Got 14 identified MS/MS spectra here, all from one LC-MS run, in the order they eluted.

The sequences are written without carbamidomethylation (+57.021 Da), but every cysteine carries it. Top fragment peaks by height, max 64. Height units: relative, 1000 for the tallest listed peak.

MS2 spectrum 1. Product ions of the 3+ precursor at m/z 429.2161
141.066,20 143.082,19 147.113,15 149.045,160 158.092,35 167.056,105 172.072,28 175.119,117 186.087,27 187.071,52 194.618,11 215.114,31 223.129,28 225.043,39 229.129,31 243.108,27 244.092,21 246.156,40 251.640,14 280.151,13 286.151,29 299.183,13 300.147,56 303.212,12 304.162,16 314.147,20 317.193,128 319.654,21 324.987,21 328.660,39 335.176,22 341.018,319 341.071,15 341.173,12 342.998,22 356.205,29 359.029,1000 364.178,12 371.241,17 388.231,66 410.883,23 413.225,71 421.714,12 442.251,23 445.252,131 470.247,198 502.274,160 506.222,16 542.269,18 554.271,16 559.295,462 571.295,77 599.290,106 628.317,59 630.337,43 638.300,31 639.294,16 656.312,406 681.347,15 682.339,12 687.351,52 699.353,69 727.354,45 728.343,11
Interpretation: RAAGGGEGAGGGAAAR 99%
Mods: none
Chemical formula: C49H84N22O19
Precursor neutral mass: 1284.626 Da
Stretches of unproven order: R1-A3
Annotation:
m/z 143.082: int AA
m/z 158.092: y_1-NH3+
m/z 172.072: int GGG
m/z 175.119: y_1+
m/z 186.087: int AGG
m/z 187.071: int GE
m/z 194.618: y_4++
m/z 223.129: y_5++
m/z 229.129: y_2-NH3+
m/z 243.108: int AGGG
m/z 244.092: int GGE
m/z 246.156: y_2+
m/z 251.640: y_6++
m/z 280.151: y_7++
m/z 299.183: b_3+
m/z 300.147: b_7++
m/z 317.193: y_3+
m/z 319.654: b_8-H2O++
m/z 328.660: b_8++
m/z 356.205: b_4+
m/z 364.178: b_9++
m/z 388.231: y_4+
m/z 413.225: b_5+
m/z 442.251: a_6+
m/z 445.252: y_5+
m/z 470.247: b_6+
m/z 502.274: y_6+
m/z 542.269: y_7-NH3+
m/z 559.295: y_7+
m/z 571.295: a_7+
m/z 599.290: b_7+
m/z 628.317: a_8+
m/z 630.337: y_8+
m/z 638.300: b_8-H2O+
m/z 656.312: b_8+
m/z 687.351: y_9+
m/z 699.353: a_9+
m/z 727.354: b_9+

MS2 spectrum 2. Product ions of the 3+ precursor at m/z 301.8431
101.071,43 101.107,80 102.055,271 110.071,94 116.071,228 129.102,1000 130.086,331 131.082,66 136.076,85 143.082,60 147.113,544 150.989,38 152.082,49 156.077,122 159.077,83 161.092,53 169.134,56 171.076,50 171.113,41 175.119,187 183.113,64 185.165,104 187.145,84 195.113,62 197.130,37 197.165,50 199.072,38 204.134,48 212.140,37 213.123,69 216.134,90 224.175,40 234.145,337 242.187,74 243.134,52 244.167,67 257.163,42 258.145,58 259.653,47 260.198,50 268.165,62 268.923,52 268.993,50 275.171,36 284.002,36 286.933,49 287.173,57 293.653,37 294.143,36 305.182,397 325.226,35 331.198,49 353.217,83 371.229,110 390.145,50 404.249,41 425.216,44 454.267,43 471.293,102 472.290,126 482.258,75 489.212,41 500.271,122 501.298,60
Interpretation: KLEEVASK 99%
Mods: none
Chemical formula: C39H70N10O14
Precursor neutral mass: 902.507 Da
Stretches of unproven order: K1-L2
Annotation:
m/z 101.107: a_1+
m/z 102.055: imm. E
m/z 129.102: y_1-H2O+
m/z 130.086: y_1-NH3+
m/z 147.113: y_1+
m/z 216.134: y_2-H2O+
m/z 224.175: b_2-H2O+
m/z 234.145: y_2+
m/z 242.187: b_2+
m/z 258.145: y_5-H2O++
m/z 287.173: y_3-H2O+
m/z 305.182: y_3+
m/z 353.217: b_3-H2O+
m/z 371.229: b_3+
m/z 404.249: y_4+
m/z 482.258: b_4-H2O+
m/z 500.271: b_4+

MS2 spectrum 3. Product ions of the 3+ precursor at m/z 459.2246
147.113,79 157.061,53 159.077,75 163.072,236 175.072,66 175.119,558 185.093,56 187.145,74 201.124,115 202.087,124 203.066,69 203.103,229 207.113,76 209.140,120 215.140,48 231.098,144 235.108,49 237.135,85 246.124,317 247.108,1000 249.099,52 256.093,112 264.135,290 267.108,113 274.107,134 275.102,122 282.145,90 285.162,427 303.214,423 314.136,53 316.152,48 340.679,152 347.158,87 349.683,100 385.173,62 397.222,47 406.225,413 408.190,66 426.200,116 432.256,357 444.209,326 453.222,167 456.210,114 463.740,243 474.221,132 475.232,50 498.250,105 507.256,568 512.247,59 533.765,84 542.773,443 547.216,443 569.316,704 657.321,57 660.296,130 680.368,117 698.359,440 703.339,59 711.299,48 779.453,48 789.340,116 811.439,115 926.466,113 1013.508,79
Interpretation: QYASDLEHEKR 99%
Mods: none
Chemical formula: C58H90N18O21
Precursor neutral mass: 1374.652 Da
Stretches of unproven order: Q1-Y2
Annotation:
m/z 159.077: int AS
m/z 175.072: int SD-CO
m/z 175.119: y_1+
m/z 203.066: int SD
m/z 207.113: int YA-CO
m/z 235.108: int YA
m/z 249.099: int EH-H2O
m/z 264.135: a_2+
m/z 267.108: int EH
m/z 275.102: b_2-NH3+
m/z 285.162: y_4++
m/z 303.214: y_2+
m/z 316.152: int SDL
m/z 340.679: y_5-H2O++
m/z 349.683: y_5++
m/z 397.222: y_6-H2O++
m/z 406.225: y_6++
m/z 432.256: y_3+
m/z 453.222: precursor-H2O+++
m/z 463.740: y_7++
m/z 498.250: y_8-H2O++
m/z 507.256: y_8++
m/z 533.765: y_9-H2O++
m/z 542.773: y_9++
m/z 547.216: b_5-H2O+
m/z 569.316: y_4+
m/z 660.296: b_6-H2O+
m/z 698.359: y_5+
m/z 789.340: b_7-H2O+
m/z 811.439: y_6+
m/z 926.466: y_7+
m/z 1013.508: y_8+

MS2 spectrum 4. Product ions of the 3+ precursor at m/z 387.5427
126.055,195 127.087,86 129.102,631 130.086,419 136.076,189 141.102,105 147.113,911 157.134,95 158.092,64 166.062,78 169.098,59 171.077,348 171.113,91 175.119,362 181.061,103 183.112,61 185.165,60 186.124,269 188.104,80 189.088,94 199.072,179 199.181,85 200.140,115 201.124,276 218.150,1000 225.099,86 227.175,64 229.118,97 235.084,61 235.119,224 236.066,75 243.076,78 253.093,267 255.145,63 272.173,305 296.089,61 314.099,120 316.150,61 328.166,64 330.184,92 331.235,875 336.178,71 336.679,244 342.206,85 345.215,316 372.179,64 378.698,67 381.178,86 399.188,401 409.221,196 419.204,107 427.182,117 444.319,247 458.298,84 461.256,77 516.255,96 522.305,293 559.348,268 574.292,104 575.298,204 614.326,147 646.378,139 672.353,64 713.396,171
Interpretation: NVPHVAAAEPR 90%
Mods: none
Chemical formula: C50H81N17O15
Precursor neutral mass: 1159.606 Da
Stretches of unproven order: N1-H4, A6-E9
Annotation:
m/z 158.092: y_1-NH3+
m/z 175.119: y_1+
m/z 186.124: a_2+
m/z 255.145: y_2-NH3+
m/z 272.173: y_2+
m/z 336.178: b_7-H2O++
m/z 336.679: b_7-NH3++
m/z 614.326: y_6+
m/z 672.353: b_7-NH3+
m/z 713.396: y_7+
Looks chimeric with: ESDILAK/2 at m/z 388.21, with y_1+ 147.113, y_2+ 218.150, y_3+ 331.235, y_4+ 444.319, y_5+ 559.348, y_6+ 646.378

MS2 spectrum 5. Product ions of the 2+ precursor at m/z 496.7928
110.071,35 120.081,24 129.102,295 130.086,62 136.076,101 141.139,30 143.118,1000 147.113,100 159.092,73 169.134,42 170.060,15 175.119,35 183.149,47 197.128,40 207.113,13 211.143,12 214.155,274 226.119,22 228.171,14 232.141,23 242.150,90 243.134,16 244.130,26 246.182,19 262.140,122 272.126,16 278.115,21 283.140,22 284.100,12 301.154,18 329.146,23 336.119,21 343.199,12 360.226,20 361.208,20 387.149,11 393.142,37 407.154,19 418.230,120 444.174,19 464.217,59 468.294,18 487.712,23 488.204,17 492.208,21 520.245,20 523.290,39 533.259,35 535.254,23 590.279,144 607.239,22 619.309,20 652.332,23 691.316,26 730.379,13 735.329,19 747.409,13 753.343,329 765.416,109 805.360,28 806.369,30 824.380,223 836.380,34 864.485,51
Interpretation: KVLEYNVK 90%
Mods: none
Chemical formula: C46H77N11O13
Precursor neutral mass: 991.571 Da
Stretches of unproven order: none
Annotation:
m/z 129.102: y_1-H2O+
m/z 130.086: y_1-NH3+
m/z 136.076: imm. Y
m/z 147.113: y_1+
m/z 211.143: b_2-NH3+
m/z 228.171: b_2+
m/z 246.182: y_2+
m/z 343.199: y_3-NH3+
m/z 360.226: y_3+
m/z 523.290: y_4+
m/z 652.332: y_5+
m/z 730.379: b_6-NH3+
m/z 747.409: b_6+
m/z 765.416: y_6+
m/z 864.485: y_7+

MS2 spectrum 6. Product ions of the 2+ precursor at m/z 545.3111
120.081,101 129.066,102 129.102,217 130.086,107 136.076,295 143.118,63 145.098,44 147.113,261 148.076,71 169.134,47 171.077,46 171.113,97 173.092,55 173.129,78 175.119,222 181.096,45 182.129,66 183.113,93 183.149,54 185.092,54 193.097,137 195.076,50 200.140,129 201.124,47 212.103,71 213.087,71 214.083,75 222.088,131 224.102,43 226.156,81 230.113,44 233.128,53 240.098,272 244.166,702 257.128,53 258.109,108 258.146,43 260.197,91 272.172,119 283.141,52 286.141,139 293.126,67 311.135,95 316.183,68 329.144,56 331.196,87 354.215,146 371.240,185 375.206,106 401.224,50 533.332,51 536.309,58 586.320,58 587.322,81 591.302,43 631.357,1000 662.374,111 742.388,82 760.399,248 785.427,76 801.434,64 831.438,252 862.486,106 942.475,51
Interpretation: QVTVETTALK 90%
Mods: none
Chemical formula: C47H84N12O17
Precursor neutral mass: 1088.608 Da
Stretches of unproven order: Q1-V2, T3-V4, T6-A8
Annotation:
m/z 129.102: y_1-H2O+
m/z 130.086: y_1-NH3+
m/z 147.113: y_1+
m/z 200.140: a_2+
m/z 260.197: y_2+
m/z 533.332: y_5+
m/z 536.309: precursor-H2O++
m/z 662.374: y_6+
m/z 862.486: y_8+

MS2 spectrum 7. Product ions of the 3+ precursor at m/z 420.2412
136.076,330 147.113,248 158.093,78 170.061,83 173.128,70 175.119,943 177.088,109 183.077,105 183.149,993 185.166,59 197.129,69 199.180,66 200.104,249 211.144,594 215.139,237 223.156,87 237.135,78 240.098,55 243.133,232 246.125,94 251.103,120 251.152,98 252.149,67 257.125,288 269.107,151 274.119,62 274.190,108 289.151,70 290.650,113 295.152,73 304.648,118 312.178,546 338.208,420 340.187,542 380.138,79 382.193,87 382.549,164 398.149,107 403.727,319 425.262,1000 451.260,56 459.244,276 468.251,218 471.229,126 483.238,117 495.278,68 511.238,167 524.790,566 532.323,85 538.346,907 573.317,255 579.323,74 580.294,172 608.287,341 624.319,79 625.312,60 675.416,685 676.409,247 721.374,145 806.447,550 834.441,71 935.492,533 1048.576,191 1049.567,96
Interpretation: LPLEMHIIHR 99%
Mods: none
Chemical formula: C57H95N17O13S
Precursor neutral mass: 1257.702 Da
Stretches of unproven order: none
Annotation:
m/z 158.093: y_1-NH3+
m/z 175.119: y_1+
m/z 183.149: a_2+
m/z 211.144: b_2+
m/z 215.139: int LE-CO
m/z 223.156: int HI-CO
m/z 243.133: int LE
m/z 251.152: int HI
m/z 269.107: int MH
m/z 295.152: y_2-NH3+
m/z 312.178: y_2+
m/z 338.208: y_5++
m/z 340.187: int PLE
m/z 380.138: int EMH-H2O
m/z 382.193: int MHI
m/z 382.549: y_9+++
m/z 398.149: int EMH
m/z 403.727: y_6++
m/z 425.262: y_3+
m/z 459.244: y_7-H2O++
m/z 468.251: y_7++
m/z 471.229: int PLEM
m/z 495.278: int MHII
m/z 511.238: int LEMH
m/z 524.790: y_8++
m/z 538.346: y_4+
m/z 573.317: y_9++
m/z 608.287: int PLEMH
m/z 721.374: b_6+
m/z 806.447: y_6+
m/z 935.492: y_7+
m/z 1048.576: y_8+

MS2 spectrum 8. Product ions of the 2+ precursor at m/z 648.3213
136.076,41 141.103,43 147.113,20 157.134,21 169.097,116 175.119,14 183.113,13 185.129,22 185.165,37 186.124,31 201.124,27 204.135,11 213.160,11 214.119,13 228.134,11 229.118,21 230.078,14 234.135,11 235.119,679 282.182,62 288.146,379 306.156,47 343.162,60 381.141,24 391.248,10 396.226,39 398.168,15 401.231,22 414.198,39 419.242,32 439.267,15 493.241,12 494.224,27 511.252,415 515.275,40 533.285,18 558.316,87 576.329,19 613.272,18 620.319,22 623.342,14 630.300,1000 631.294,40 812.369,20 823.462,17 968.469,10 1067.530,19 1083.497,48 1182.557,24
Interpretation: IDDETVEFTVK 90%
Mods: none
Chemical formula: C57H90N12O22
Precursor neutral mass: 1294.628 Da
Stretches of unproven order: D3-E4, T5-V6, E7-V10
Annotation:
m/z 147.113: y_1+
m/z 201.124: a_2+
m/z 229.118: b_2+
m/z 623.342: y_5+
m/z 823.462: y_7+
m/z 1067.530: y_9+
m/z 1182.557: y_10+

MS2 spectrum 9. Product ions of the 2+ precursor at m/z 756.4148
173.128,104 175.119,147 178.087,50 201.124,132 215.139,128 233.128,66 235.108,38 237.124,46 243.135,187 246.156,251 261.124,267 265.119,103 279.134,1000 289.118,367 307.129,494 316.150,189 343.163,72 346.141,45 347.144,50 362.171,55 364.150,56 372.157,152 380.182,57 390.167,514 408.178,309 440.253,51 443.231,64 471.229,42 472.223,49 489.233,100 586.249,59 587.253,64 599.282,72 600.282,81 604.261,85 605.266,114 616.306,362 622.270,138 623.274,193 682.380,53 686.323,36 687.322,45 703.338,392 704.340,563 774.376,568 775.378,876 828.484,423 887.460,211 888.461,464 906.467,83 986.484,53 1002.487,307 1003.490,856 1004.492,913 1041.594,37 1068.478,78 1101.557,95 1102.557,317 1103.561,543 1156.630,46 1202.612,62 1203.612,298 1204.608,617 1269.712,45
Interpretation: IELDNVPVDKLEK 90%
Mods: none
Chemical formula: C67H114N16O23
Precursor neutral mass: 1510.815 Da
Stretches of unproven order: I1-E2, N5-V6, P7-K13
Annotation:
m/z 215.139: a_2+
m/z 243.135: b_2+
m/z 828.484: y_7+
m/z 1041.594: y_9+
m/z 1156.630: y_10+
m/z 1269.712: y_11+

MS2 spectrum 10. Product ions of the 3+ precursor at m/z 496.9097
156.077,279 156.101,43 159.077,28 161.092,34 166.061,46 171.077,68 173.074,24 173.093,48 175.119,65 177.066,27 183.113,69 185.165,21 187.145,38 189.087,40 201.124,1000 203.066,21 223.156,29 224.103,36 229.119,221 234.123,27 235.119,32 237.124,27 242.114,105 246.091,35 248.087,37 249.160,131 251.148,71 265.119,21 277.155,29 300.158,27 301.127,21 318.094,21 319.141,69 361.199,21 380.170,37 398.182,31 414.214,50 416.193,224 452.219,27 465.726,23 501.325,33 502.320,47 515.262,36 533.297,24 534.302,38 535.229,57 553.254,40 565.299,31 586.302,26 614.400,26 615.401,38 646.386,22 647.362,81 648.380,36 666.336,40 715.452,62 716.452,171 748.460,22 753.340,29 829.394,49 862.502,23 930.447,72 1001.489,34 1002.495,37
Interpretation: DLASTATYLHPYH 99%
Mods: none
Chemical formula: C68H97N17O21
Precursor neutral mass: 1487.707 Da
Stretches of unproven order: D1-L2, S4-T5
Annotation:
m/z 156.077: y_1+
m/z 159.077: int AS
m/z 161.092: int ST-CO
m/z 171.077: int ST-H2O
m/z 173.093: int TA
m/z 189.087: int ST
m/z 201.124: a_2+
m/z 223.156: int LH-CO
m/z 229.119: b_2+
m/z 235.119: int HP
m/z 237.124: int TY-CO
m/z 249.160: int YL-CO
m/z 251.148: int LH
m/z 265.119: int TY
m/z 277.155: int YL
m/z 300.158: b_3+
m/z 319.141: y_2+
m/z 398.182: y_3-H2O+
m/z 414.214: int YLH
m/z 416.193: y_3+
m/z 465.726: y_7++
m/z 515.262: int TYLH
m/z 553.254: y_4+
m/z 666.336: y_5+
m/z 829.394: y_6+
m/z 930.447: y_7+
m/z 1001.489: y_8+
m/z 1002.495: y_8+ isotope

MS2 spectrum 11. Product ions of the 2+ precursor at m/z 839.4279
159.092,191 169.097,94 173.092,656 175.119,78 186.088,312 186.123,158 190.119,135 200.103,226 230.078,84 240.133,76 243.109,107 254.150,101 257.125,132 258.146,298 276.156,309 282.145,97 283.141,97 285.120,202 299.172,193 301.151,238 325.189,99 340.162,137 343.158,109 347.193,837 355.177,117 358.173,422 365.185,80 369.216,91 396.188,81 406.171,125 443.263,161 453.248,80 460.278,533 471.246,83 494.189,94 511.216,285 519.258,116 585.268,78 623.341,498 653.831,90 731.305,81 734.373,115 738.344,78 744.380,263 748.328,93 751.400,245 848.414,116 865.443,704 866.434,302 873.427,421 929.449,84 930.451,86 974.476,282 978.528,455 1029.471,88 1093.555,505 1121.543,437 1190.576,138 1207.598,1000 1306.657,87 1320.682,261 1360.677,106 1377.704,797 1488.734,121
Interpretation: TAQGLNDLNQYLAEK 99%
Mods: none
Chemical formula: C72H116N20O26
Precursor neutral mass: 1676.841 Da
Stretches of unproven order: T1-A2, E14-K15
Annotation:
m/z 173.092: b_2+
m/z 186.088: int QG
m/z 200.103: int AQ
m/z 230.078: int ND
m/z 243.109: int NQ
m/z 257.125: int AQG
m/z 258.146: y_2-H2O+
m/z 276.156: y_2+
m/z 283.141: b_3-H2O+
m/z 299.172: int QGL
m/z 301.151: b_3+
m/z 340.162: b_4-H2O+
m/z 347.193: y_3+
m/z 358.173: b_4+
m/z 406.171: int NQY
m/z 453.248: b_5-H2O+
m/z 460.278: y_4+
m/z 519.258: int LNQY
m/z 623.341: y_5+
m/z 734.373: y_6-NH3+
m/z 744.380: y_13-H2O++
m/z 751.400: y_6+
m/z 848.414: y_7-NH3+
m/z 865.443: y_7+
m/z 978.528: y_8+
m/z 1093.555: y_9+
m/z 1190.576: y_10-NH3+
m/z 1207.598: y_10+
m/z 1320.682: y_11+
m/z 1360.677: y_12-NH3+
m/z 1377.704: y_12+
m/z 1488.734: y_13-NH3+

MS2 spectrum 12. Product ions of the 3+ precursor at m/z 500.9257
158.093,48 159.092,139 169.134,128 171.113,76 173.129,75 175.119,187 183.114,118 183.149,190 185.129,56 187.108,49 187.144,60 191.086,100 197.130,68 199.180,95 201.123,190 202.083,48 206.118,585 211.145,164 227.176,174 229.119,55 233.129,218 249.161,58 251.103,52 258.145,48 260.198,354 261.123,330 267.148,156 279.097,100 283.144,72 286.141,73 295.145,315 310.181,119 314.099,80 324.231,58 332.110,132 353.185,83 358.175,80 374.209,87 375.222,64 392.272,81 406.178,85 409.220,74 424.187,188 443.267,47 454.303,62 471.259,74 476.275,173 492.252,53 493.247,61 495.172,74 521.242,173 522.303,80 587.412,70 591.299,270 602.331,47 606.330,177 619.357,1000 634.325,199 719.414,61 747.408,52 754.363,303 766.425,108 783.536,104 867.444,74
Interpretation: YPYPILYDTDLK 99%
Mods: none
Chemical formula: C73H105N13O21
Precursor neutral mass: 1499.755 Da
Stretches of unproven order: Y1-P2, L11-K12
Annotation:
m/z 233.129: a_2+
m/z 260.198: y_2+
m/z 261.123: b_2+
m/z 314.099: int DTD-H2O
m/z 324.231: int PIL
m/z 332.110: int DTD
m/z 358.175: int PYP
m/z 374.209: int YPI
m/z 375.222: y_3+
m/z 406.178: b_3-H2O+
m/z 424.187: b_3+
m/z 471.259: int PYPI
m/z 476.275: y_4+
m/z 493.247: a_4+
m/z 495.172: int YDTD
m/z 521.242: b_4+
m/z 591.299: y_5+
m/z 606.330: a_5+
m/z 634.325: b_5+
m/z 719.414: a_6+
m/z 747.408: b_6+
m/z 754.363: y_6+
m/z 867.444: y_7+

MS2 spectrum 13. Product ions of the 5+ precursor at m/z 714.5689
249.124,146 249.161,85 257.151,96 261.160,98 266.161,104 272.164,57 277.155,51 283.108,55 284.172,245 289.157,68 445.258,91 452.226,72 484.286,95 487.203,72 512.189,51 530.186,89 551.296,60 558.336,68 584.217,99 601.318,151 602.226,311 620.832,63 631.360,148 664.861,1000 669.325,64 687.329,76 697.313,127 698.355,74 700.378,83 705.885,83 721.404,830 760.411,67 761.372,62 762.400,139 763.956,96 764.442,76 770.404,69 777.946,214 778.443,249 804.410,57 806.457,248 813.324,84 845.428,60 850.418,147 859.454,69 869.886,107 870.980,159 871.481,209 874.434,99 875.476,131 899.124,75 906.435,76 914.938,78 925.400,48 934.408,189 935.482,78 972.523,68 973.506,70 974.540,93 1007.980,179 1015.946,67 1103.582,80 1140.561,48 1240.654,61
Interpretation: FRAPEVLFRPDLIGEECEGLHEVLMFSIHK 99%
Mods: only the fixed ones
Chemical formula: C162H250N42O45S2
Precursor neutral mass: 3567.808 Da
Stretches of unproven order: F1-E5, L7-D11, G19-L20, S27-I28, H29-K30
Annotation:
m/z 261.160: int LF
m/z 266.161: y_2-H2O+
m/z 284.172: y_2+
m/z 484.286: y_4+
m/z 601.318: b_5+
m/z 620.832: y_10++
m/z 631.360: y_5+
m/z 664.861: b_11++
m/z 700.378: b_6+
m/z 705.885: y_12++
m/z 721.404: b_12++
m/z 762.400: y_6+
m/z 770.404: y_13++
m/z 777.946: b_13++
m/z 778.443: b_13++ isotope
m/z 806.457: b_14++
m/z 850.418: y_14++
m/z 870.980: b_15++
m/z 871.481: b_15++ isotope
m/z 875.476: y_7+
m/z 906.435: y_15-NH3++
m/z 914.938: y_15++
m/z 974.540: y_8+
m/z 1007.980: y_17++
m/z 1103.582: y_9+
m/z 1240.654: y_10+

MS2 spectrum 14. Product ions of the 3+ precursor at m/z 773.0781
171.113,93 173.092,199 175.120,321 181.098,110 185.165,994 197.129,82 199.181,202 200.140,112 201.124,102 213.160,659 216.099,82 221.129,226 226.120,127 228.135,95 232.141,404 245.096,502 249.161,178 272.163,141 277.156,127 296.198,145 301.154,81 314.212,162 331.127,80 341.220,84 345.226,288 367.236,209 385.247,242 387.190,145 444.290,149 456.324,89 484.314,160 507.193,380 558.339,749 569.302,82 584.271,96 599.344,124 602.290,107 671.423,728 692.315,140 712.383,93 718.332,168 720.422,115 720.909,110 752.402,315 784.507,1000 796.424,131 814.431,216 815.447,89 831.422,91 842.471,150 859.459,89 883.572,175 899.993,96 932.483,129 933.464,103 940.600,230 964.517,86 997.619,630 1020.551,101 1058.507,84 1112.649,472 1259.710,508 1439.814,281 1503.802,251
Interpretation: IVTAVDSQPM(ox)FDGGVLINVLGR 99%
Mods: oxidation on M10
Chemical formula: C102H169N27O32S
Precursor neutral mass: 2316.212 Da
Stretches of unproven order: I1-V2, S7-Q8, P9-M10
Annotation:
m/z 171.113: int AV
m/z 173.092: int TA
m/z 175.120: y_1+
m/z 185.165: a_2+
m/z 200.140: int IN-CO
m/z 201.124: int VT
m/z 213.160: b_2+
m/z 216.099: int SQ
m/z 226.120: int QP
m/z 228.135: int IN
m/z 232.141: y_2+
m/z 245.096: int PM(ox)
m/z 272.163: int VTA
m/z 296.198: b_3-H2O+
m/z 314.212: b_3+
m/z 331.127: int DSQ
m/z 341.220: int LIN
m/z 345.226: y_3+
m/z 367.236: b_4-H2O+
m/z 385.247: b_4+
m/z 387.190: int TAVD
m/z 444.290: y_4+
m/z 484.314: b_5+
m/z 507.193: int PM(ox)FD
m/z 558.339: y_5+
m/z 599.344: b_6+
m/z 671.423: y_6+
m/z 752.402: y_14++
m/z 784.507: y_7+
m/z 796.424: b_8-H2O+
m/z 814.431: b_8+
m/z 883.572: y_8+
m/z 940.600: y_9+
m/z 997.619: y_10+
m/z 1058.507: b_10+
m/z 1112.649: y_11+
m/z 1259.710: y_12+
m/z 1439.814: y_14-CH4SO+
m/z 1503.802: y_14+

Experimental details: Organism of origin: Bombyx mori. Experimental condition: material: whole animal; time: egg, freshly laid (white); stage: egg. Digestion enzyme: trypsin. Instrument: Orbitrap Exploris 480, HCD.